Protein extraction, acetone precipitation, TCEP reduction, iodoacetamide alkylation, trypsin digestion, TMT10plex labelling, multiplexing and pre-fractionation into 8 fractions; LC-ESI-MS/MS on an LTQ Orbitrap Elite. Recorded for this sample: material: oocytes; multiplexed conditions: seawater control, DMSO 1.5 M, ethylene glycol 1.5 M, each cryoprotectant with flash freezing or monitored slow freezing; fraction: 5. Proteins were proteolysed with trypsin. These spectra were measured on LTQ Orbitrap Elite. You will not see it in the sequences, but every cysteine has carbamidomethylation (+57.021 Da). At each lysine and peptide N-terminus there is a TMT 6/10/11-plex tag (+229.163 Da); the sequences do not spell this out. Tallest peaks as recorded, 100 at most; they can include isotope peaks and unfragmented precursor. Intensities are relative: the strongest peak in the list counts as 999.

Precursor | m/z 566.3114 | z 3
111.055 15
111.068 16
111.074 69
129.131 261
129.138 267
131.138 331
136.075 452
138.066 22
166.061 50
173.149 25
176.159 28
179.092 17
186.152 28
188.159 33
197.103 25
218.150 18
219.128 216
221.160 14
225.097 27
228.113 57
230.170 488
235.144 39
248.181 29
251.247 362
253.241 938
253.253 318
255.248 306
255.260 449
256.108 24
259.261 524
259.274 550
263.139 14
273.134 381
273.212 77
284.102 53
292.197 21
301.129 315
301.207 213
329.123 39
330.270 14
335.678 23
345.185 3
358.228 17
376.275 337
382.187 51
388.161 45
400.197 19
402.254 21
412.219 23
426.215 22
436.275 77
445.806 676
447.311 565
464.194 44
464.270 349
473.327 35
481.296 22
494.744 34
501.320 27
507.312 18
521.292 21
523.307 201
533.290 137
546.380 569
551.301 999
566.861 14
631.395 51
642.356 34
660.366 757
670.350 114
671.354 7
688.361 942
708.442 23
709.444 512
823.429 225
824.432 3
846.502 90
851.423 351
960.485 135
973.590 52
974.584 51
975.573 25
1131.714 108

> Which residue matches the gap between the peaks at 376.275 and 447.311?
Taking the difference yields 71.036, in agreement with alanine (A), residue mass 71.037.

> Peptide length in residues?
10 amino acid residues.

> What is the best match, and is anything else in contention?
1) AYSHYHYVAK	99%

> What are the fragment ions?
129.131: reporter, 129.138: reporter, 131.138: reporter, 136.075: Imm-Y, 197.103: int. SH-CO, 225.097: int. SH, 230.170: intact tag, 235.144: int. YV-CO, 263.139: int. YV, 273.134: int. HY-CO, 273.212: a1, 301.129: int. HY, 301.207: b1, 335.678: b4-H2O 2+, 376.275: y1, 388.161: int. YSH, 400.197: int. HYV, 426.215: b5 2+, 436.275: a2, 447.311: y2, 464.194: int. YHY, 464.270: b2, 494.744: b6 2+, 523.307: a3, 533.290: b3-H2O, 546.380: y3, 551.301: b3, 660.366: a4, 670.350: b4-H2O, 671.354: b4-H2O 13C, 688.361: b4, 709.444: y4, 823.429: a5, 824.432: a5 13C, 846.502: y5, 851.423: b5